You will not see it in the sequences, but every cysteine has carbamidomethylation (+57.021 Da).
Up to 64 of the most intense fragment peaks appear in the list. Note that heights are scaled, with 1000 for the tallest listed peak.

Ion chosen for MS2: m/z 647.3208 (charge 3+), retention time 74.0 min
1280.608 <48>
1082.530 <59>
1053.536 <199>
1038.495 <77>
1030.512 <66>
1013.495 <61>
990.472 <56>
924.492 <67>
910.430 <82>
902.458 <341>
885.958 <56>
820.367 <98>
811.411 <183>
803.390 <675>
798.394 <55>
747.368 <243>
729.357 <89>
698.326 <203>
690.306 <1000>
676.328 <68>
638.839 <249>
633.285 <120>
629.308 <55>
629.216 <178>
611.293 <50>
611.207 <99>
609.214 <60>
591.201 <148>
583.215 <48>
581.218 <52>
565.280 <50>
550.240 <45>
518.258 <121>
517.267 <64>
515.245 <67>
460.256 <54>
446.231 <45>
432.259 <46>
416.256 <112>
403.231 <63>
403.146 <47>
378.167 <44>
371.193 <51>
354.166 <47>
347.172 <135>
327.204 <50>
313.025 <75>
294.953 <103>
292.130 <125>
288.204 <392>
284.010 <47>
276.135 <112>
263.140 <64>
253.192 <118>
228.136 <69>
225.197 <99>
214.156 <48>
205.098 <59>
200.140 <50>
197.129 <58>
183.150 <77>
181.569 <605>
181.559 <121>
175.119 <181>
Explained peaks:
m/z 690.306: y6
m/z 803.390: y7
m/z 288.204: y2
m/z 902.458: y8
m/z 747.368: b7
m/z 175.119: y1
m/z 347.172: b3
m/z 292.130: internal YQ
m/z 518.258: y4
m/z 633.285: y5
m/z 276.135: b2
m/z 729.357: b7-H2O
m/z 910.430: b8
m/z 1038.495: b9
m/z 228.136: internal QV
m/z 676.328: b6
m/z 1030.512: y9
m/z 403.231: y3
m/z 1013.495: y9-NH3
m/z 460.256: b4
m/z 200.140: internal QV-CO
m/z 432.259: a4
Candidates, best first:
#1 FQAISEAYQVLGDDDLR (confidence 99%)
Elemental formula: C85H130N22O30 | Theoretical neutral mass: 1938.9323 Da | Precursor mass error: +4.2 ppm | Matched intensity: 51% | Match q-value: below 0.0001 | Protein: DnaJ-like protein 1 (DJP1, P40564) | Residues: 48-64 | Observed mass: 1938.941 Da

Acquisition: The sample under study is from Saccharomyces cerevisiae. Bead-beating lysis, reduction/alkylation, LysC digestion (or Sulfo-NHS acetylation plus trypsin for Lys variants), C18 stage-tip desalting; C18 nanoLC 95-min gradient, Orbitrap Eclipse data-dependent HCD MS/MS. Peptides were produced with trypsin as the protease. Note that the data were acquired on Orbitrap Eclipse with HCD fragmentation.